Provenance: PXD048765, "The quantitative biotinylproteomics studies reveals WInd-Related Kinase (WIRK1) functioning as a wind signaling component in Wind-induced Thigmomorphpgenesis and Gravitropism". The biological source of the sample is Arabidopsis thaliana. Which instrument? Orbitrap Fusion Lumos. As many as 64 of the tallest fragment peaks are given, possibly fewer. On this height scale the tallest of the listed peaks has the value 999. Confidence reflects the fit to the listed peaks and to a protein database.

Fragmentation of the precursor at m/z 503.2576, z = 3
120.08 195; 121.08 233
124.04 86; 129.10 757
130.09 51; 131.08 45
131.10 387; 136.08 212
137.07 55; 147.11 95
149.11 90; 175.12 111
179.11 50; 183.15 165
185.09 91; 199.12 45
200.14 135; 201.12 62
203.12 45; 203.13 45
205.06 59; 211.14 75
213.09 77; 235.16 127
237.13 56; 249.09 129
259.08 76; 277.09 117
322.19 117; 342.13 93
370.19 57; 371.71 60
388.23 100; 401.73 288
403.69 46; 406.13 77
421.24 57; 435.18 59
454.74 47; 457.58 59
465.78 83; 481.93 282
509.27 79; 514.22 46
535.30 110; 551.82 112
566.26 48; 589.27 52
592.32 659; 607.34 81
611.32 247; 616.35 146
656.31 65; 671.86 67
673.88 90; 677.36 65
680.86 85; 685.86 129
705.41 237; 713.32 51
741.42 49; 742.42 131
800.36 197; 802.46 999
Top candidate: M[Oxidation]EETAKPLGFNVR, 0.99
Calculated monoisotopic mass: 1506.7501 Da
From protein: CBL-interacting serine/threonine-protein kinase 9 (CIPK9, Q9MAM1)
Residues: 361-373
Protein's organism: Arabidopsis thaliana
Order taken from the database: T4-A5, N11-V12
Annotation: y7+ = 802.46 | y5+ = 592.32 | y7++ = 401.73 | prec-CH4SO+++ = 481.93 | y6+ = 705.41 | imm(F) = 120.08 | int(PL-CO) = 183.15 | y11++ = 616.35 | int(AK) = 200.14 | a2+ = 249.09 | b2+ = 277.09 | y10++ = 551.82 | y1+ = 175.12 | y4+ = 535.30 | y3+ = 388.23 | b3-CH4SO+ = 342.13 | y12++ = 680.86 | y8++ = 465.78 | y11-H2O++ = 607.34 | b2-CH4SO+ = 213.09 | b3+ = 406.13 | b2-H2O+ = 259.08 | int(PL) = 211.14 | y12-H2O++ = 671.86 | b5-CH4SO+ = 514.22